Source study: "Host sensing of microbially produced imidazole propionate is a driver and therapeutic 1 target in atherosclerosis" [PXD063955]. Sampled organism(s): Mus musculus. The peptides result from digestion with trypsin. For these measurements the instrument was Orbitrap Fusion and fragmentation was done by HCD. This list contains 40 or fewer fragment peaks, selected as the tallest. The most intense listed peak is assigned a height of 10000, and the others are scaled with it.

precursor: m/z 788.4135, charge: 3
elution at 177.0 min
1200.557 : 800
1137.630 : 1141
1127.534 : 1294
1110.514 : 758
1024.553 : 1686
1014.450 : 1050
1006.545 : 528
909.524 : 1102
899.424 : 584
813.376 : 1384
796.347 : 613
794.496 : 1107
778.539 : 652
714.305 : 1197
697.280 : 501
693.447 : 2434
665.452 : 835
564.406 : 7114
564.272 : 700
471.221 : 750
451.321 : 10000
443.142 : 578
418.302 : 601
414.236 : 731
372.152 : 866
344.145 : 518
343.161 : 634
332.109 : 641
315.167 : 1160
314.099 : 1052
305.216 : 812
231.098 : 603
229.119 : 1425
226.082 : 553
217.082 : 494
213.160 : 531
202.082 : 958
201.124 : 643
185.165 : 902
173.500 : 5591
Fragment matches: 451.321 y(1), 564.406 y(2), 693.447 y(3), 1024.553 y(6), 229.119 b(2), 813.376 b(7), 1127.534 b(10), 714.305 b(6), 315.167 a(3), 1137.630 y(7), 794.496 y(4), 909.524 y(5), 314.099 internal DDT-H2O, 1014.450 b(9), 202.082 internal SN, 185.165 internal LV-CO, 372.152 internal ENQ, 305.216 whole tag, 1110.514 b(10)-NH3, 471.221 b(4), 414.236 internal VSNL, 201.124 a(2), 332.109 internal DDT, 343.161 b(3), 796.347 b(7)-NH3, 231.098 internal TE, 213.160 internal LV, 1006.545 y(6)-H2O, 344.145 internal IDD, 697.280 b(6)-NH3, 217.082 internal DT
Best match: VENQENVSNLVIDDTELK[TMTpro] (very strong)
Monoisotopic mass: 2362.2188 Da; Intensity explained: 80%; Bond coverage: 14 of 17; Source protein: Adenylyl cyclase-associated protein 1 (Cap1, P40124); Protein positions: 330-347; Organism: Mus musculus